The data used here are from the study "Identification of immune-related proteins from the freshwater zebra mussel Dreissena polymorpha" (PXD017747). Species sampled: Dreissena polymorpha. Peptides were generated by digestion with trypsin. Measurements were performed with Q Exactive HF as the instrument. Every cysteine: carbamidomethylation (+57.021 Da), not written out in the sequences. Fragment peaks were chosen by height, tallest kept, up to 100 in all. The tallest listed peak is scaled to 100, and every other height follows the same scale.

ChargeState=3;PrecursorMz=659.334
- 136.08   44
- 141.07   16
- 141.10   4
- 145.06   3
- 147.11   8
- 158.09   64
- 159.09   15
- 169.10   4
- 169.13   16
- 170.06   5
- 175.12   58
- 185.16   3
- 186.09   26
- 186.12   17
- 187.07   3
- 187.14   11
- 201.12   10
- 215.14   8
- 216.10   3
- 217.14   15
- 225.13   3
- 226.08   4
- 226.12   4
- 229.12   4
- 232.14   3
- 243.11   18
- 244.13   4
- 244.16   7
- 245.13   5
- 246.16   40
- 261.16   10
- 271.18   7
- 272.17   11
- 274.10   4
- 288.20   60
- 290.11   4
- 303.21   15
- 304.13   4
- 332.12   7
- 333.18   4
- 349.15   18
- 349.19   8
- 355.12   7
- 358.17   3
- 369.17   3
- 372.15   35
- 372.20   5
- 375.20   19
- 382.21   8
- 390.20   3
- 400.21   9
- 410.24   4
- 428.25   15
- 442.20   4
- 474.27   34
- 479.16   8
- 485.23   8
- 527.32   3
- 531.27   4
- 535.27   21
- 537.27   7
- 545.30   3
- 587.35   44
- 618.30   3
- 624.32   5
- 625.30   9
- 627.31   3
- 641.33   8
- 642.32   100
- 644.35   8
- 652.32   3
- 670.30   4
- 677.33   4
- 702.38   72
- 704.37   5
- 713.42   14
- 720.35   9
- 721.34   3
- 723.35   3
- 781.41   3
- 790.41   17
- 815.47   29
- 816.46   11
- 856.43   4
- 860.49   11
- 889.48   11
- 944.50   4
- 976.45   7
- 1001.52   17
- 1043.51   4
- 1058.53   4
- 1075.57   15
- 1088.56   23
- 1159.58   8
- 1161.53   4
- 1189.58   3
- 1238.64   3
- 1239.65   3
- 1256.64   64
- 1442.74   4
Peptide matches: {"NAYGKWPASGEIDIVEAR": "very strong"}
PTMs: none; Elemental formula: C88H134N24O28; Calculated monoisotopic mass: 1974.9799 Da; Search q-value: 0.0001; Protein: Uncharacterized protein (DPMN_006628, A0A9D4MVT4); Precursor neutral mass: 1974.980 Da; Order not fixed by the main ion series: N1-A2, G4-K5
Assigned peaks: 136.08: Y immonium, 141.10: internal-PA-CO, 145.06: internal-SG, 158.09: a2, 159.09: W immonium, 169.10: internal-PA, 175.12: y1, 186.09: b2, 186.12: internal-GK, 187.07: internal-GE, 201.12: internal-ID-CO, 216.10: internal-ASG, 229.12: internal-ID, 246.16: y2, 274.10: internal-SGE, 332.12: b3-NH3, 349.15: b3, 349.19: internal-YGK, 358.17: y3-NH3, 375.20: y3, 474.27: y4, 535.27: internal-YGKW, 587.35: y5, 702.38: y6, 720.35: b6, 815.47: y7, 944.50: y8, 1001.52: y9, 1088.56: y10, 1159.58: y11, 1161.53: b11, 1238.64: y12-H2O, 1256.64: y12, 1442.74: y13